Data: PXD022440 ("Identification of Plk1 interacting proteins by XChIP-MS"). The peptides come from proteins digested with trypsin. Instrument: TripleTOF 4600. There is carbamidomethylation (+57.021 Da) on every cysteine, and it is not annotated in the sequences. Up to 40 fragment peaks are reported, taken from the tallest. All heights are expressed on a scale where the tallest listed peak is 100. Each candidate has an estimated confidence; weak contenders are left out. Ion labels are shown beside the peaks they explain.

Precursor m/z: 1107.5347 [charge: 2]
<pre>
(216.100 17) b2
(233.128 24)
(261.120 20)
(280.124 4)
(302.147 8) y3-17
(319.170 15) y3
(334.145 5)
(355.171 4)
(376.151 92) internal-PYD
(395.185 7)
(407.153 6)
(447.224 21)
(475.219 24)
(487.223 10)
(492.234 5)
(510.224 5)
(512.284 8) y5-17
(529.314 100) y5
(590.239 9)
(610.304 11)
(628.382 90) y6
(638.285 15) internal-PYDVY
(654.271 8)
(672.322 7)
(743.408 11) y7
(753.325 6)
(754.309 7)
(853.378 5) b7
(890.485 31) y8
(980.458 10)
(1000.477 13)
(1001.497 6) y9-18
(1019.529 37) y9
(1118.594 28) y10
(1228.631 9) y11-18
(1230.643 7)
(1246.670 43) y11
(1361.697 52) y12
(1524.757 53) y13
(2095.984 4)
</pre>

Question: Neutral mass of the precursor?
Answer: Using (m/z − 1.00728) × 2, the mass is 2213.055 Da.

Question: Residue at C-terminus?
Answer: Arginine, i.e. R.

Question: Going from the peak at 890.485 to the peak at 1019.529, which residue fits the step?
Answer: The spacing of 129.044 matches glutamate (E), whose residue mass is 129.043.

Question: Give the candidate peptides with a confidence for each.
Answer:
  SQPYDVYDQVEFDVPIGSR - 99%

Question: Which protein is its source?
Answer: NADH dehydrogenase [ubiquinone] iron-sulfur protein 2, mitochondrial (ndufs2.S, Q32NR8), residues 301 to 319; it is shared, with other genes numbering 1.

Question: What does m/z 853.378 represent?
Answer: Peak m/z 853.378 -> b7: the first 7 residues (SQPYDVY), charge 1+.